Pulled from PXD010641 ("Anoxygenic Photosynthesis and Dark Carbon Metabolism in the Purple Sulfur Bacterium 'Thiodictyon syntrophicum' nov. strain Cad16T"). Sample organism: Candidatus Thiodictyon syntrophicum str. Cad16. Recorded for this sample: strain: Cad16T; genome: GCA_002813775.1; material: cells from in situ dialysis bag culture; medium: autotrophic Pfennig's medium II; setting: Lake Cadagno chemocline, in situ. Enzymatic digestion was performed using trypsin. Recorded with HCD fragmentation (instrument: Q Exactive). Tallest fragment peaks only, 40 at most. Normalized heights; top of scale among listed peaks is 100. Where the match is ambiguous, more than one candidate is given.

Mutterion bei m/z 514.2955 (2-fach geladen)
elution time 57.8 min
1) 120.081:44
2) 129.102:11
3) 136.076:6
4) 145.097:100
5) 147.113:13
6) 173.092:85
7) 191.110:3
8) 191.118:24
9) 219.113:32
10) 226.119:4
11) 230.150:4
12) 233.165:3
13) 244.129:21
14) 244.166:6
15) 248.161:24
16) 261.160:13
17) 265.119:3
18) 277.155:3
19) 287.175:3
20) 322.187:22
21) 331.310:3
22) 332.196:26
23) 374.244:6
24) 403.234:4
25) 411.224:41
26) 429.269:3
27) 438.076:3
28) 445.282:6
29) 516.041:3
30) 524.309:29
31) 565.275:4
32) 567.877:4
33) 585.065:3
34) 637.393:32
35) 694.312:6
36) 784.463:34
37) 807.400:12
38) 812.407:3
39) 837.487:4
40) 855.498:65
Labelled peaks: 147.113 y1; 248.161 y2; 411.224 y3; 524.309 y4; 637.393 y5; 784.463 y6; 855.498 y7; 173.092 b2; 244.129 b3; 129.102 y1-H2O; 230.150 y2-H2O; 837.487 y7-H2O; 226.119 b3-H2O; 145.097 a2; 191.118 int. AF-CO; 219.113 int. AF; 233.165 int. FL-CO; 261.160 int. FL; 265.119 int. YT; 277.155 int. LY; 332.196 int. AFL; 374.244 int. FLL; 403.234 int. AAFL; 445.282 int. AFLL; 120.081 immonium F; 136.076 immonium Y
Candidates:
#1 TAAFLLYTK [99%]
Modified residues: none
Precursor mass error: +1.4 ppm
Bond coverage: 7 of 8
From protein: Porin domain-containing protein (THSYN_28225, A0A2K8UHC5)
Protein positions: 534-542
Precursor neutral mass: 1026.576 Da
Order not shown by the fragments: T1-A2